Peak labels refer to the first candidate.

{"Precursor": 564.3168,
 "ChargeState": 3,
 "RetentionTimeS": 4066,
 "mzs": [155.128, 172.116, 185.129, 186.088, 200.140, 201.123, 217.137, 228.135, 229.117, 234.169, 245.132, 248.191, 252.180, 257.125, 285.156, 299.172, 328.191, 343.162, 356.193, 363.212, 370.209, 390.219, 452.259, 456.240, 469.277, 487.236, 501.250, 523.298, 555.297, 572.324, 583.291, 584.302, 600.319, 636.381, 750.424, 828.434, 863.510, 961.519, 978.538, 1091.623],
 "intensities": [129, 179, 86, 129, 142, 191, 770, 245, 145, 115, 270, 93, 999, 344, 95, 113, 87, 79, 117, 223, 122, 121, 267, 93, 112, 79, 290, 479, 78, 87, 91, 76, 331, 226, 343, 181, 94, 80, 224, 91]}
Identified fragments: {"y1 +K(+8.01)": 155.128, "y2 +P": 252.180, "y4 +AE": 452.259, "y5 +A": 523.298, "y6 +L": 636.381, "y7 +N": 750.424, "y8 +I": 863.510, "y9 +D": 978.538, "y10 +L": 1091.623, "b2 +MI": 245.132, "b5 +AGQ": 501.250, "b6 +V": 600.319, "b8 +LD": 828.434, "y2-H2O": 234.169, "y3-H2O": 363.212, "b6-NH3": 583.291, "a2": 217.137, "a6": 572.324, "int(IA)": 185.129, "int(GQ)": 186.088, "int(QV-CO)": 200.140, "int(LD-CO)": 201.123, "int(QV)": 228.135, "int(LD)": 229.117, "int(AGQ)": 257.125, "int(GQV)": 285.156, "int(NLA)": 299.172, "int(DIN)": 343.162, "int(AGQV)": 356.193, "int(IAGQ)": 370.209}
Putative IDs:
1. MIAGQVLDINLAAEPK(+8.01): secure, 99%
Modifications: a heavy SILAC label on K16; Formula: C68[13C]6H127N17[15N]2O23S; Precursor error: +4.2 ppm; Backbone bonds with an ion: 11 of 15; Source protein: Heterogeneous nuclear ribonucleoproteins C1/C2 (HNRNPC, P07910)

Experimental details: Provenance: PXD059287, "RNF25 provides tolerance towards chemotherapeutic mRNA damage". The material is from Homo sapiens. Recorded for this sample: strain: HAP1; material: cells; dose: 5 µM; time: 4 hours; extract: diGly (ubiquitin remnant) peptide enrichment. enzyme=trypsin. Mass spectrometer Q Exactive Plus, fragmentation HCD.